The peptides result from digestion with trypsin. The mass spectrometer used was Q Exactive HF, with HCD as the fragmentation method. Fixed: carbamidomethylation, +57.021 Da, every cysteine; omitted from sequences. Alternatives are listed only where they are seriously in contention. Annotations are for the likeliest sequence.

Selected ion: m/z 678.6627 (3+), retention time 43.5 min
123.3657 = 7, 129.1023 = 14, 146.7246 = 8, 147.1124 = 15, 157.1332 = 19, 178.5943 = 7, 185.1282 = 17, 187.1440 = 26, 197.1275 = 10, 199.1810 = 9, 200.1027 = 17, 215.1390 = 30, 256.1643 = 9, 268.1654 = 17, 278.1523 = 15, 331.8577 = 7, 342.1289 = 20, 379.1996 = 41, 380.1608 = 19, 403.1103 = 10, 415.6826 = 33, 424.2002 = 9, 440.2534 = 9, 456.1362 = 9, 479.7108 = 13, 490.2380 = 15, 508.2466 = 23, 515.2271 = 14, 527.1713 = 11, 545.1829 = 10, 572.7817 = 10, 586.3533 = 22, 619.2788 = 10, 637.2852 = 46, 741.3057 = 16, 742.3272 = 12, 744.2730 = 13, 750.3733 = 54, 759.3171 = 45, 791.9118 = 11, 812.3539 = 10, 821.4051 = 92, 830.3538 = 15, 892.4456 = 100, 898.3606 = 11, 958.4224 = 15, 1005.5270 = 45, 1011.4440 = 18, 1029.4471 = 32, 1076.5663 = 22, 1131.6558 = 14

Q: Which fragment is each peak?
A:
y1-H2O 129.1023
y1 147.1124
int. AL-CO 157.1332
int. AL 185.1282
a2 187.1440
b2-H2O 197.1275
int. AQ 200.1027
b2 215.1390
int. ALA 256.1643
b3-H2O 268.1654
y2 278.1523
y3 379.1996
int. N[Deamidated]GDD 403.1103
y4-H2O 490.2380
y4 508.2466
y5-H2O 619.2788
y5 637.2852
b8-H2O 741.3057
y6 750.3733
b8 759.3171
y7 821.4051
b9 830.3538
y8 892.4456
b10 958.4224
y9 1005.5270
b11-H2O 1011.4440
b11 1029.4471
y10 1076.5663

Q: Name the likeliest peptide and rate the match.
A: ITAN[Deamidated]GDDAAQALAAIEETMK
Confidence: 90%